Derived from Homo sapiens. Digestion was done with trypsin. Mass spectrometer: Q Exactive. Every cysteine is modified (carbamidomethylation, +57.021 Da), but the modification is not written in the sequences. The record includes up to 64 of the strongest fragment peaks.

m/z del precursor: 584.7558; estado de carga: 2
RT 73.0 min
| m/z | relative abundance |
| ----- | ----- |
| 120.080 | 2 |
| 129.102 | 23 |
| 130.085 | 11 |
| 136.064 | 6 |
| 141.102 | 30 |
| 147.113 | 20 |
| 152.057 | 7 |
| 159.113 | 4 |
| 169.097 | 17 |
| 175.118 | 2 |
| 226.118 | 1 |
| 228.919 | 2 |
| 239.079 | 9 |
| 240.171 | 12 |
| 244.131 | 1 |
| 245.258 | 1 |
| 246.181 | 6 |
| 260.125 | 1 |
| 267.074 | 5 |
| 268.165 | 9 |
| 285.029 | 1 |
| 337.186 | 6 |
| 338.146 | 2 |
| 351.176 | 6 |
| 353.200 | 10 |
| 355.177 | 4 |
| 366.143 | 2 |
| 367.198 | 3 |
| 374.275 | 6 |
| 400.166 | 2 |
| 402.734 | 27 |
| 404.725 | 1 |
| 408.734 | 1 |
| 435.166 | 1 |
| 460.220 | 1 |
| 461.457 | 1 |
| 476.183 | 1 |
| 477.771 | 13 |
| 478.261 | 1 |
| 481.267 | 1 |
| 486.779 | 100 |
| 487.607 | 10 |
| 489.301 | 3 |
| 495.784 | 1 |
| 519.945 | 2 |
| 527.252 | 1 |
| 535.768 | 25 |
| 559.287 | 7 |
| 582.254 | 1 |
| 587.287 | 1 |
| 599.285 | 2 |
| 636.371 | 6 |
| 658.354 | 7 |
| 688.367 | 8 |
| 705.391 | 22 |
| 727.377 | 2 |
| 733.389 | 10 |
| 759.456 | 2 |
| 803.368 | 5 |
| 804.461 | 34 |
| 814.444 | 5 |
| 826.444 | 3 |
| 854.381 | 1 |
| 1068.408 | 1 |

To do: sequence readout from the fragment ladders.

The precursor, m/z 584.7558 with charge state 2+, has neutral mass 1167.497 Da.

y ions, from the C-terminus, starting at water plus a proton (19.018):
y1 147.113: +128.095 = K
y2 246.181: +99.068 = V
y3 374.275: +128.094 = K
y4 489.301: +115.026 = D
y5 636.371: +147.070 = F
y6 803.368: +166.997 = S(+79.97)
MH+ - last y ion: 365.14 = residues left unassigned

b series, N-terminal end first, starting from the mass of a proton (1.007):
b 267.074: +266.067 = residues left unassigned
b 366.143: +99.069 = V

These steps get as far as [266.067 Da]VS(ph)FDKVK, leaving the gaps open.

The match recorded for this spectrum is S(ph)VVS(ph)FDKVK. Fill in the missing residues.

The gap of 266.067 is S(ph)V, calculated 266.067.
Whole peptide: calculated 1167.498 Da, measured 1167.497.

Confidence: 0.99
What each peak is:
y7-H3PO4 804.461
y7-H3PO4(2+) 402.734
p-H3PO4(2+) 535.768
y1-H2O 129.102
y6-H3PO4 705.391
y1 147.113
b2-H3PO4 169.097
y1-NH3 130.085
y6-H3PO4(2+) 353.200
b3-H3PO4 268.165
a2 239.079
y2 246.181
y3 374.275
y5 636.371
b2 267.074
y6 803.368
y4 489.301
imm(F) 120.080
a3 338.146
b3 366.143
b4-H3PO4 435.166
int. DK 244.131